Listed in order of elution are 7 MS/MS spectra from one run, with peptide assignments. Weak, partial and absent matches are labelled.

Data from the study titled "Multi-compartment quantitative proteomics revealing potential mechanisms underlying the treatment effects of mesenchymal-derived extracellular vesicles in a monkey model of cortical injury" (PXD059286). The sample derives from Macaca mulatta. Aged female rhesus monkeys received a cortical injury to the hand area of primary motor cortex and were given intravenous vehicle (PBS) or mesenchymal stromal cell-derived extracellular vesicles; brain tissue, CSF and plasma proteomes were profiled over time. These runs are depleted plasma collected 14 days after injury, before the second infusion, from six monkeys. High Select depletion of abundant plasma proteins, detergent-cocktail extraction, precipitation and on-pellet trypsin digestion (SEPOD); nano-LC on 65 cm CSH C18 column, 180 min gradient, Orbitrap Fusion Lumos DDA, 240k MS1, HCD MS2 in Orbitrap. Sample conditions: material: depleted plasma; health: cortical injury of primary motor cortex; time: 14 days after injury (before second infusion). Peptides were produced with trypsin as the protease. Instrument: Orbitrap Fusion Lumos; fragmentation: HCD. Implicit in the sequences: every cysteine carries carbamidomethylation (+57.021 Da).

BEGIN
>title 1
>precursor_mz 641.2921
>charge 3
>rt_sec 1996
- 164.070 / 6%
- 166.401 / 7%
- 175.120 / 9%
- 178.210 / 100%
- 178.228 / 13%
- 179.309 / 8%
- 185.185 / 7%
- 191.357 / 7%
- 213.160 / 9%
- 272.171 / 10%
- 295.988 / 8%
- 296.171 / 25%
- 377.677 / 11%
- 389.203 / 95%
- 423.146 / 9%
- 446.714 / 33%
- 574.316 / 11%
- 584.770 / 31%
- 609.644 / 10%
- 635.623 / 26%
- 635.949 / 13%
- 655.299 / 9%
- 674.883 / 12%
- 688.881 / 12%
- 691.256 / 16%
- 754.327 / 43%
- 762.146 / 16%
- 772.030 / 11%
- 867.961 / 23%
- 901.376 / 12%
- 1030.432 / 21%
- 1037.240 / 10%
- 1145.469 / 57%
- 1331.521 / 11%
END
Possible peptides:
1. CPRPQDFEN[Deamidated]GEYRPR, probability 0.90
PTMs: deamidation on N9
Formula: C81H120N26O27S
Residues whose order the peaks leave open: C1-D6, F7-E8, G10-E11, Y12-R13
Fragment assignments:
175.120: y1
272.171: y2
296.171: y4^2
389.203: y6^2
446.714: y7^2
584.770: y9^2
754.327: b6
1030.432: b8
1145.469: b9
1331.521: b11
574.316: y4-17
635.623: prec-17^3

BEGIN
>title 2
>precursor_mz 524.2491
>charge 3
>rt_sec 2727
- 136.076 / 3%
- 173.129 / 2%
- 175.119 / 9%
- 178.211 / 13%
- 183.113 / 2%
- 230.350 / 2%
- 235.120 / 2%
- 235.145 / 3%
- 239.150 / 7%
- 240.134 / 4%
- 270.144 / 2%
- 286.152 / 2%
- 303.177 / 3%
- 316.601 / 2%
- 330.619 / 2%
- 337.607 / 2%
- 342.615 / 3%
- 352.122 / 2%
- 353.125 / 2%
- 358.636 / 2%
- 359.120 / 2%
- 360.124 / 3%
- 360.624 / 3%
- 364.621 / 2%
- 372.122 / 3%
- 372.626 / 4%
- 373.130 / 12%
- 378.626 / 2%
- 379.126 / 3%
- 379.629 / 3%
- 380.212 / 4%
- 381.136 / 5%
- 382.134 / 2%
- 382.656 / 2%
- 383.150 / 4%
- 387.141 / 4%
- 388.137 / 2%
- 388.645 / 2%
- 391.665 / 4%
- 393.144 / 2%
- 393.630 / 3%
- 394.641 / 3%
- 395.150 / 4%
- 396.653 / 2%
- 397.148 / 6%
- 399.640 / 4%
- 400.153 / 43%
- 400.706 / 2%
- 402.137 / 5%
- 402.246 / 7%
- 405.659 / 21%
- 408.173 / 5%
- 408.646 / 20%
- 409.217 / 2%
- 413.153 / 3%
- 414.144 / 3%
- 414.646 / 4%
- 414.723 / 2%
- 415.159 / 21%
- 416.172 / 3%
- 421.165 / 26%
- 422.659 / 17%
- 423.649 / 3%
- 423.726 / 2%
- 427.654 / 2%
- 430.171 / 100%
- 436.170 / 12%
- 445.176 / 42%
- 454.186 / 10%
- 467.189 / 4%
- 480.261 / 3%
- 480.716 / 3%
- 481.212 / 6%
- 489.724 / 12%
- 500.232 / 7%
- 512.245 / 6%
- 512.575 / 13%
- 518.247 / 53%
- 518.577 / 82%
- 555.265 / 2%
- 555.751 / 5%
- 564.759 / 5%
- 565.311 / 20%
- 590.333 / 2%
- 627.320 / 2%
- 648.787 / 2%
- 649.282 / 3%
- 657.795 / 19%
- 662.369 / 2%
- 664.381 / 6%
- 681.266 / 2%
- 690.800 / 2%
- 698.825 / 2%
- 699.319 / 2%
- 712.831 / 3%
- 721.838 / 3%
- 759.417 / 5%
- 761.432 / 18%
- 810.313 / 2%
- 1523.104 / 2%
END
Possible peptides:
1. QKWEAEPVYVQR, carrying a calcium ion in place of two protons (+37.947 Da) at an undetermined site, probability 0.90
Fragment assignments:
175.119: y1
303.177: y2
402.246: y3
565.311: y4
664.381: y5
761.432: y6
500.232: y8^2
564.759: y9^2
657.795: y10^2
721.838: y11^2
810.313: b6
405.659: b6^2
454.186: b7^2
698.825: b11^2
286.152: y2-17
555.751: y9-18^2
648.787: y10-18^2
649.282: y10-17^2
712.831: y11-18^2
239.150: b2-18
240.134: b2-17
555.265: b4-17
396.653: b6-18^2
397.148: b6-17^2
445.176: b7-18^2
518.247: prec-18^3
518.577: prec-17^3
136.076: imm. Y

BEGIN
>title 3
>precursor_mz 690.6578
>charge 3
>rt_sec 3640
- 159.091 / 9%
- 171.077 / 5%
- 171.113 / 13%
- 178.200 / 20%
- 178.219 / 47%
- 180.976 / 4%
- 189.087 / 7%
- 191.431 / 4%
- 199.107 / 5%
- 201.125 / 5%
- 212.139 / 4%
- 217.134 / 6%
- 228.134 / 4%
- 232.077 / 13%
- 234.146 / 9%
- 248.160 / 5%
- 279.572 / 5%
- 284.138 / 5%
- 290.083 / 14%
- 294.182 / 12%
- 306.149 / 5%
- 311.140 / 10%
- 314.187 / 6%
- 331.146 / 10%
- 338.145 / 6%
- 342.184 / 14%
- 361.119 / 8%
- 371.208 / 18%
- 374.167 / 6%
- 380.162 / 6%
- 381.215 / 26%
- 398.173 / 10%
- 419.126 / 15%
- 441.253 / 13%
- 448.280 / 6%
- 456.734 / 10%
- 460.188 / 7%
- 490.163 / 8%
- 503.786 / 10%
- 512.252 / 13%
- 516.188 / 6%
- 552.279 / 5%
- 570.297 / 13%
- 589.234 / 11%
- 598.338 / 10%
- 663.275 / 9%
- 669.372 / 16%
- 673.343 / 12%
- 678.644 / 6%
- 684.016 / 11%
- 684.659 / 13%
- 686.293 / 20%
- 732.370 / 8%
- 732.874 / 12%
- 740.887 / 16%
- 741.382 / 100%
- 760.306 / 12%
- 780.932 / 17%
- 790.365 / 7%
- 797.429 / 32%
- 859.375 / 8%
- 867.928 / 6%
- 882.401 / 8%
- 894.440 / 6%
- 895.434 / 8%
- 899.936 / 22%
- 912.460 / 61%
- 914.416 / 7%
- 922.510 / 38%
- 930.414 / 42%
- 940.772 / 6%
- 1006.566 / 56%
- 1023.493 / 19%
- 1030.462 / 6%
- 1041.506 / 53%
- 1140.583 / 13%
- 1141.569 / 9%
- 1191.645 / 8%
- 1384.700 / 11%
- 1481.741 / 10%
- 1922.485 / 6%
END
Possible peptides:
1. VACEEPPFVEN[Deamidated]GAANLHSK, probability 0.99
PTMs: deamidation on N11
Formula: C89H136N24O31S
Residues whose order the peaks leave open: V1-A2, P7-F8, G12-A13, N15-L16, S18-K19
Fragment assignments:
234.146: y2
371.208: y3
598.338: y5
669.372: y6
797.429: y8
912.460: y9
456.734: y9^2
1041.506: y10
1140.583: y11
1384.700: y13
1481.741: y14
741.382: y14^2
171.113: b2
331.146: b3
460.188: b4
589.234: b5
686.293: b6
930.414: b8
894.440: y9-18
895.434: y9-17
1023.493: y10-18
512.252: y10-18^2
732.370: y14-18^2
732.874: y14-17^2
684.659: prec-18^3
232.077: internal AC
290.083: internal CE
342.184: internal PPF
361.119: internal ACE
419.126: internal CEE
441.253: internal PPFV
490.163: internal ACEE
570.297: internal PPFVE

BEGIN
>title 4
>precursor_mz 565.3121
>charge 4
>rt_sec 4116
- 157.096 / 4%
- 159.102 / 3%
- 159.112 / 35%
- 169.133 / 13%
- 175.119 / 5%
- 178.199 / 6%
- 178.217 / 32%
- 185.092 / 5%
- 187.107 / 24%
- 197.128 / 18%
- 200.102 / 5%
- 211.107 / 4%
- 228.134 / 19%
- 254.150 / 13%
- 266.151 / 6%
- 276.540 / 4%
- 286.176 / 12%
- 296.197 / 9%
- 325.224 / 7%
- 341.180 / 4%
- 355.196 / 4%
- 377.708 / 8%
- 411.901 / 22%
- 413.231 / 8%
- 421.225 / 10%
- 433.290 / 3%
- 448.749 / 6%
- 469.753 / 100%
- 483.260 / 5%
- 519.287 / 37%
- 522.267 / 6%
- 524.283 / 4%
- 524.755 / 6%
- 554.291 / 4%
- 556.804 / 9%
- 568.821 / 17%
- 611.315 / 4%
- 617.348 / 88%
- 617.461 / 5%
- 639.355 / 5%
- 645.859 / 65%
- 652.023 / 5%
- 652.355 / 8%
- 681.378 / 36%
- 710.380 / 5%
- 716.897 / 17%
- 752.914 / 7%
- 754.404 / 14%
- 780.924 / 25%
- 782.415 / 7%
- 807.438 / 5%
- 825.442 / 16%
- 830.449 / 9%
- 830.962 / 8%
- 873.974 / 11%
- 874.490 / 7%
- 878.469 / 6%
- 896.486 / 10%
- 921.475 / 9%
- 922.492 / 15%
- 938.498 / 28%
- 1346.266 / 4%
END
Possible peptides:
1. SVVQPSVGAAAGPVVPPCPGRVR isolated at M+1, probability 0.99
PTMs: only the fixed ones
Formula: C98H165N31O28S
Residues whose order the peaks leave open: S1-V2, P17-V22
Fragment assignments:
175.119: y1
421.225: y7^2
938.498: y8
469.753: y8^2
519.287: y9^2
568.821: y10^2
617.348: y11^2
411.901: y11^3
645.859: y12^2
681.378: y13^2
716.897: y14^2
780.924: y16^2
830.449: y17^2
873.974: y18^2
922.492: y19^2
187.107: b2
286.176: b3
754.404: b8
825.442: b9
896.486: b10
921.475: y8-17
807.438: b9-18
878.469: b10-18
159.112: a2
157.096: internal VG
169.133: internal PV-28
185.092: internal PS
197.128: internal PV
200.102: internal GAA
228.134: internal VQ
254.150: internal GPV
296.197: internal PVV
341.180: internal PSVG
483.260: internal PSVGAA

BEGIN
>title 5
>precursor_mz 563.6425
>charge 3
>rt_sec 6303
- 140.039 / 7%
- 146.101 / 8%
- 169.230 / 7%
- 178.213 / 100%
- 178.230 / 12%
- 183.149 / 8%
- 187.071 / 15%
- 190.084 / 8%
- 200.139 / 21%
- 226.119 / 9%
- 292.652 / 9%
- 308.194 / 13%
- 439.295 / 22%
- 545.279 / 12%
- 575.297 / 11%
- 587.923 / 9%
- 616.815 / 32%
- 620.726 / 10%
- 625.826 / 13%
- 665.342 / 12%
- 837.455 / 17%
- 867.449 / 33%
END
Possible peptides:
1. DHLHGPPLPQGTPPLL, probability 0.60
2. another sequence or form, probability 0.40
Fragment assignments:
439.295: y4
867.449: b8
575.297: b11^2
625.826: b12^2
616.815: b12-18^2
665.342: b13-18^2
308.194: internal PPL

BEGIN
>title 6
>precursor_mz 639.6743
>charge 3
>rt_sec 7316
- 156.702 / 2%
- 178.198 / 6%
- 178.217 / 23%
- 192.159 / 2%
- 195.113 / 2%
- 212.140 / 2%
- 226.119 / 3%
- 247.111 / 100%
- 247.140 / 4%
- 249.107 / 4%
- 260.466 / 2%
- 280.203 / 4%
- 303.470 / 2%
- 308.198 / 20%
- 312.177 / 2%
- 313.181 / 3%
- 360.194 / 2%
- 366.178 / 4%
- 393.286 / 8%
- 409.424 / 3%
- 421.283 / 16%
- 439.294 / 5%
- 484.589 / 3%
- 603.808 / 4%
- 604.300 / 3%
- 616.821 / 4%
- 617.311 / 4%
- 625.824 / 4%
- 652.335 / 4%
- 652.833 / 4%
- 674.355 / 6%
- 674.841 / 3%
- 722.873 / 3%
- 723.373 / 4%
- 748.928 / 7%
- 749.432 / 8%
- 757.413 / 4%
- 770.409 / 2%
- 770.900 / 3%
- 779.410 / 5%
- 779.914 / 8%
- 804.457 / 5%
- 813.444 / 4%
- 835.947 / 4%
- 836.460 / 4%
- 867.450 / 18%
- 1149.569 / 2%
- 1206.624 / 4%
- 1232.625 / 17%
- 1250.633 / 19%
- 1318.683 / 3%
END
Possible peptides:
1. DHLHGPPLPQGTPPLLPM, probability 0.90
PTMs: none
Formula: C88H137N23O23S
Residues whose order the peaks leave open: D1-L3, H4-L8, P9-G11, P17-M18
Fragment assignments:
247.111: y2
360.194: y3
366.178: b3
867.450: b8
1149.569: b11
1250.633: b12
625.824: b12^2
674.355: b13^2
722.873: b14^2
779.410: b15^2
835.947: b16^2
1232.625: b12-18
616.821: b12-18^2
617.311: b12-17^2
770.409: b15-18^2
770.900: b15-17^2
195.113: internal PP
226.119: internal PQ
308.198: internal PPL
421.283: internal PPLL
723.373: b14^2+i
779.914: b15^2+i

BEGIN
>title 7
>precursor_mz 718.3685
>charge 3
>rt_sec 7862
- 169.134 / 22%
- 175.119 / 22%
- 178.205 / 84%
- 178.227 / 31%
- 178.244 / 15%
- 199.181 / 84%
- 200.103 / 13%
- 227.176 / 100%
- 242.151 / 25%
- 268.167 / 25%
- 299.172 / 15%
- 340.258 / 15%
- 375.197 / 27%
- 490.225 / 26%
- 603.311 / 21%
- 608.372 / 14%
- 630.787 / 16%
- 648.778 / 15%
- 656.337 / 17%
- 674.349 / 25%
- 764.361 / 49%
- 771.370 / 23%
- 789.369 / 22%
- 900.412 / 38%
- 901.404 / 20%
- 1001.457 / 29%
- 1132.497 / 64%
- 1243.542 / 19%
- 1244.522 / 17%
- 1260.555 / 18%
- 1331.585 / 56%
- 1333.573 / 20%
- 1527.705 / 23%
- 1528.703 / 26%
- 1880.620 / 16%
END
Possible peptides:
1. ILLQGTPVAQMTED[Dehydrated]AIDAER, probability 0.60
2. ILLQGTPVAQMTE[Dehydrated]DAIDAER, probability 0.25
3. another sequence or form, probability 0.15
Fragment assignments (best match):
175.119: y1
375.197: y3
490.225: y4
603.311: y5
674.349: y6
771.370: y7
900.412: y8
1001.457: y9
1132.497: y10
1260.555: y11
630.787: y11^2
1331.585: y12
1527.705: y14
764.361: y14^2
227.176: b2
340.258: b3
656.337: y6-18
1243.542: y11-17
608.372: b6-18
199.181: a2
200.103: internal AQ
242.151: internal LQ
268.167: internal PVA
299.172: internal LQG
1528.703: y14+i